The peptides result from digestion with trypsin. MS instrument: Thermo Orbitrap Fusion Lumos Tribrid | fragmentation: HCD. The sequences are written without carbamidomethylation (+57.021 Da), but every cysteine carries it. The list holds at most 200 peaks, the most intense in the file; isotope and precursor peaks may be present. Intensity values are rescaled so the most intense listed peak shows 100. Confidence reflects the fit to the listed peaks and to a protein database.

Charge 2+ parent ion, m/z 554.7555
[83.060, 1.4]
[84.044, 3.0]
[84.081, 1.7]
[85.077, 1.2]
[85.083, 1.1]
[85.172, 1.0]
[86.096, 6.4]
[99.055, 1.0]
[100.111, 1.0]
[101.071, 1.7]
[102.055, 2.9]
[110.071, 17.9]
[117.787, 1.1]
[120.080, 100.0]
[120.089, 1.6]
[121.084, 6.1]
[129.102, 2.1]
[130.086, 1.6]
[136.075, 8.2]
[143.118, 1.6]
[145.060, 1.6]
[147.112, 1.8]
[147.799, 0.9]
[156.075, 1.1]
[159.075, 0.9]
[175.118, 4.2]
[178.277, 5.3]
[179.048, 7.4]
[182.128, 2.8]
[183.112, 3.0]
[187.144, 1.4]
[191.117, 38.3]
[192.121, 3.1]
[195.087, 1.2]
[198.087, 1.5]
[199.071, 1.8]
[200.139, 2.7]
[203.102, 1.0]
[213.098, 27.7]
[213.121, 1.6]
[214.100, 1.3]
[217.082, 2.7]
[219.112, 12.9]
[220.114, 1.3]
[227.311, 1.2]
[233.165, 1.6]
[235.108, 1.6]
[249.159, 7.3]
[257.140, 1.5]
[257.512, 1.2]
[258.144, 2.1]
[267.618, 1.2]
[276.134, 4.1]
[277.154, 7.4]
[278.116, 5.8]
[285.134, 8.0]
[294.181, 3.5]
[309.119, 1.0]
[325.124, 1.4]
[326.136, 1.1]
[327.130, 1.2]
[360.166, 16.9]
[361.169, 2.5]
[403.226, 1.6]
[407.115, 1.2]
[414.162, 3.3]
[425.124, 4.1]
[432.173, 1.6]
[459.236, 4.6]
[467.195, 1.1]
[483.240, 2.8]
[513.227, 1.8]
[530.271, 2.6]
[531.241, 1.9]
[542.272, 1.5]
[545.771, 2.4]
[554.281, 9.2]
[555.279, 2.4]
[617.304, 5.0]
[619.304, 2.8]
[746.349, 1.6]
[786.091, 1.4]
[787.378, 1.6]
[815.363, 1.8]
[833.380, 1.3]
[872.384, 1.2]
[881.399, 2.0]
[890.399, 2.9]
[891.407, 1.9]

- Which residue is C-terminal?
  Glycine, written G.

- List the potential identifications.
  FAGSESAVFHG (very strong)

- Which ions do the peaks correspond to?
  y2 213.098
y3 360.166
y4 459.236
y5 530.271
y6 617.304
y7 746.349
y8 833.380
y9 890.399
b2 219.112
b3 276.134
y2-18 195.087
y8-18 815.363
y9-18 872.384
a2 191.117
int(GS) 145.060
int(SA) 159.075
int(SE-18) 199.071
int(SE) 217.082
int(FH-28) 257.140
int(SAV) 258.144
int(FH) 285.134
immonium E-18 84.044
immonium E 102.055
immonium H 110.071
immonium F 120.080
immonium F isotope 121.084
a2 isotope 192.121
y2 isotope 214.100
b2 isotope 220.114
y3 isotope 361.169
y9 isotope 891.407

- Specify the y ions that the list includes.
  y2, y3, y4, y5, y6, y7, y8 and y9.

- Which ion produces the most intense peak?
  That peak, m/z 120.080, is immonium F: the immonium ion of phenylalanine.

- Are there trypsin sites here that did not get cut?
  There are none.

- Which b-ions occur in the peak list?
  b2 and b3.